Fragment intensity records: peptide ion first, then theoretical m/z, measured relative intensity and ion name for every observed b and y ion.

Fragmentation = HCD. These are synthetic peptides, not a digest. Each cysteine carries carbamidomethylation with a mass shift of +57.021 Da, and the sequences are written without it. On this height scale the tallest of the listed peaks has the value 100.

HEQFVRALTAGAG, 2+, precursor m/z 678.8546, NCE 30
147.076(8) y2
204.098(6) y3
267.109(100) b2
275.135(5) y4
376.183(6) y5
395.167(11) b3
399.206(1) b6++
434.725(7) b7++
489.267(2) y6
491.267(17) b8++
541.791(35) b9++
577.309(40) b10++
605.820(71) b11++
610.325(2) y12++
641.339(58) b12++
716.405(14) y8
797.405(6) b6
815.473(14) y9
868.442(4) b7
962.542(24) y10
981.526(11) b8
1082.574(6) b9
1090.600(78) y11
1210.633(5) b11
1219.643(51) y12

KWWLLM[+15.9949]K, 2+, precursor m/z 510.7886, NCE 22
147.113(10) y1
294.148(14) y2
315.182(13) b2
407.232(10) y3
437.736(3) b6++
446.741(8) y6++
501.261(7) b3
520.316(15) y4
614.345(6) b4
706.396(60) y5
727.429(12) b5
874.464(9) b6
892.475(100) y6

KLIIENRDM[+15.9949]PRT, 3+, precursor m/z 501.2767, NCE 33
120.066(2) y1
242.186(7) b2
355.270(4) b3
373.219(5) y3
453.217(14) y7++
468.354(1) b4
517.738(9) y8++
520.255(8) y4
574.280(35) y9++
630.822(100) y10++
635.282(1) y5
687.364(68) y11++

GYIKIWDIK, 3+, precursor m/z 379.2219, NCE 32
147.113(56) y1
221.092(12) b2
260.197(100) y2
334.176(2) b3
375.224(30) y3
401.745(12) y6++
458.287(3) y7++
561.303(40) y4
575.355(2) b5
674.387(65) y5
802.482(23) y6

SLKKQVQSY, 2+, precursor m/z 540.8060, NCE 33
182.081(76) y1
201.123(34) b2
269.113(100) y2
293.190(6) b5++
329.218(7) b3
342.724(7) b6++
397.172(12) y3
406.753(18) b7++
440.748(35) y7++
450.269(24) b8++
457.313(10) b4
497.290(13) y8++
585.372(24) b5
624.299(3) y5
684.440(28) b6
752.394(25) y6
812.499(25) b7
880.489(39) y7
899.531(4) b8

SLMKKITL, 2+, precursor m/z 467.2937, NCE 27
132.102(44) y1
201.123(74) b2
233.150(41) y2
367.236(42) y6++
401.746(24) b7++
423.778(25) y7++
474.329(18) y4
588.354(16) b5
602.424(26) y5
701.438(36) b6
733.464(100) y6
802.486(17) b7

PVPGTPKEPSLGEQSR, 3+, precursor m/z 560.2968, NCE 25
197.128(18) b2
437.225(2) y8++
576.274(4) y5
614.320(7) y11++
664.844(1) y12++
693.355(2) y13++
741.881(100) y14++
791.415(1) y15++
873.442(3) y8